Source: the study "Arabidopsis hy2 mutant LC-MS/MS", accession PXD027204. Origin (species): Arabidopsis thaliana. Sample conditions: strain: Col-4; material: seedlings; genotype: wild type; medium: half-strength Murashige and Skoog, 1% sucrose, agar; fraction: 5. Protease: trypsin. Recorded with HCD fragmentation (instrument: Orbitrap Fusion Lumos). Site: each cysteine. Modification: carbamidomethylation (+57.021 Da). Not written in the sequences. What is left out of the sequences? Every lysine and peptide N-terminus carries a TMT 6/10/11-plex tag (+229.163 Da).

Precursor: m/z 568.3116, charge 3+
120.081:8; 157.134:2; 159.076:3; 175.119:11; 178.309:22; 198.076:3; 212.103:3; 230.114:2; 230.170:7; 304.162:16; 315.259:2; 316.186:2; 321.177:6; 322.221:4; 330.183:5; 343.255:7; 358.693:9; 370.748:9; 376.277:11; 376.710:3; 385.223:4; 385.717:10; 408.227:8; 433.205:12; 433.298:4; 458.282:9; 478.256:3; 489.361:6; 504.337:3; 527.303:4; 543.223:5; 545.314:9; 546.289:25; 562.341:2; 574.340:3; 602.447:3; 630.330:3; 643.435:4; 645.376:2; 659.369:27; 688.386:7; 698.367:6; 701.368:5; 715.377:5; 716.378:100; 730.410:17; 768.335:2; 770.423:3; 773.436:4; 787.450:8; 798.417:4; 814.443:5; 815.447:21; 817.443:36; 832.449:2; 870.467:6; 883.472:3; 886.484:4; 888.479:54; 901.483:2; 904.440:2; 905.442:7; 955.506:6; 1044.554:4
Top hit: IDSNGVASALLEER
Confidence in the match: 99%
Runners-up: n/a
PTMs: only the fixed ones | Elemental formula: C69[13C]4H124N19[15N]O26 | Calculated monoisotopic mass: 1701.9100 Da | Intensity explained: 64% | Backbone bonds with an ion: 12 of 13 | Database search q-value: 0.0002 | Order taken from the database: N4-G5
Fragment annotation: 159.076 [internal AS]; 175.119 [y1]; 212.103 [internal ASA-H2O]; 230.114 [internal ASA]; 230.170 [cleaved tag]; 304.162 [y2]; 315.259 [a1]; 343.255 [b1]; 433.205 [y3]; 458.282 [b2]; 527.303 [b3-H2O]; 545.314 [b3]; 546.289 [y4]; 688.386 [a5]; 698.367 [b5-H2O]; 716.378 [b5]; 730.410 [y6]; 787.450 [a6]; 798.417 [b6-NH3]; 815.447 [b6]; 817.443 [y7]; 870.467 [y8-H2O]; 886.484 [b7]; 888.479 [y8]; 955.506 [b8-H2O]; 1044.554 [b9]
Looks chimeric with: ASSVAQVVTSLQER/3 at m/z 568.66, with 574.340 [b4]; 645.376 [b5]; 773.436 [b6]; 832.449 [y7]